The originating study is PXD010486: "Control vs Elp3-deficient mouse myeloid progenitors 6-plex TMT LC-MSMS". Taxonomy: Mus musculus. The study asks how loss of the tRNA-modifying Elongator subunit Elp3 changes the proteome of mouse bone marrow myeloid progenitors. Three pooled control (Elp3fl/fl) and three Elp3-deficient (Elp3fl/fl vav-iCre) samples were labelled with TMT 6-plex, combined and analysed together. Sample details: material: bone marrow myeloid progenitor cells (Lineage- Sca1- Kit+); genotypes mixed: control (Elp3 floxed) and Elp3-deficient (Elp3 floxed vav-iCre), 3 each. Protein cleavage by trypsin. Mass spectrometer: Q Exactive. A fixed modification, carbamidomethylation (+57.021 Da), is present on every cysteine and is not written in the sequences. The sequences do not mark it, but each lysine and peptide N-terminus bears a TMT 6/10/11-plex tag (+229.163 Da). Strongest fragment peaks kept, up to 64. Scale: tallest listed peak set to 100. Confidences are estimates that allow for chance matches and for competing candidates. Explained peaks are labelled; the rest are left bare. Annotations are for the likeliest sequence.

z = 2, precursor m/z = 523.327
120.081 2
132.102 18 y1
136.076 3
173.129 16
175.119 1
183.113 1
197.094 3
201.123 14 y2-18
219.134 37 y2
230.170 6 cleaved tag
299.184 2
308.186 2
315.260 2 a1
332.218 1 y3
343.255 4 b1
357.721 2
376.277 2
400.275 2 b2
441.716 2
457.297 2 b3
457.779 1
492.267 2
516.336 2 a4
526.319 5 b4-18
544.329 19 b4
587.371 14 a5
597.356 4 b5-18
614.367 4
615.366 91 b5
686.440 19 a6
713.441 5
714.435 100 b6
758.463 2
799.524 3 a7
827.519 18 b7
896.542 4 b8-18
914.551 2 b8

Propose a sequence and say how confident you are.
LGGSAVISL
Confidence in the match: 0.99
Competing matches: none found

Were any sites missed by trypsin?
There are none.

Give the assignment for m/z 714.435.
m/z 714.435 is labelled b6, which refers to the first 6 residues (LGGSAV), charge 1+.